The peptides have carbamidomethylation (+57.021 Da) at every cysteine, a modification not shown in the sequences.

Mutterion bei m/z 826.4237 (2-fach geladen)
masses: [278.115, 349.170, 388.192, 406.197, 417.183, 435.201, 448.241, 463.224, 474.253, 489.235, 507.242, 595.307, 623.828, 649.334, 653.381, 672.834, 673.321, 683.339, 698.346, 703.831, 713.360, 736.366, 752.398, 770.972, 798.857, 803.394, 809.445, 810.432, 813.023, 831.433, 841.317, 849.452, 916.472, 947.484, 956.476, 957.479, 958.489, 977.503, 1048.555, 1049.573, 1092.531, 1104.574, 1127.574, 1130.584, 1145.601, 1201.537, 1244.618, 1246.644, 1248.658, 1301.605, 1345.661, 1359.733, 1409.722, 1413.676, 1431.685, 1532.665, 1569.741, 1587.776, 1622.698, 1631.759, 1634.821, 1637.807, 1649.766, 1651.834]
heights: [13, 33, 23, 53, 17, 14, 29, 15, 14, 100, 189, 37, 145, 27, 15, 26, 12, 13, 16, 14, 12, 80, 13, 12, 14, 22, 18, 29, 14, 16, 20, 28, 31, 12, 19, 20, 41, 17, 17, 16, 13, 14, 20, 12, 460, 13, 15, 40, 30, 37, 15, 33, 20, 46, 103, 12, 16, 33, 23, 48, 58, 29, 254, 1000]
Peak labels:
m/z 388.192: b3-H2O
m/z 406.197: b3
m/z 435.201: y3
m/z 489.235: b4-H2O
m/z 507.242: b4
m/z 623.828: y10++
m/z 649.334: y4
m/z 736.366: y5
m/z 803.394: b7
m/z 831.433: y6-H2O
m/z 849.452: y6
m/z 916.472: b8
m/z 977.503: y7
m/z 1048.555: y8
m/z 1127.574: y9-H2O
m/z 1145.601: y9
m/z 1246.644: y10
m/z 1359.733: y11
m/z 1651.834: parent
ID: EYITPAQISK(hib)EMR
Confidence: fairly confident
Modifications: hydroxyisobutyrylation on K10
Elemental formula: C72H118N18O24S
Monoisotopic mass: 1650.8287 Da
Error: +2.5 ppm
Intensity explained: 64%
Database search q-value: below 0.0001
From protein: E3 UFM1-protein ligase 1 (Ufl1, Q8CCJ3)
Taxon: Mus musculus
Measured neutral mass: 1650.833 Da

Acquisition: Derived from Mus musculus. Conditions of this sample: material: kidney. Digestion of the proteins employed trypsin. Analysis was carried out on timsTOF Pro. Peaks come from MaxQuant's processed lists, in which most multiply charged fragments are given as 1+.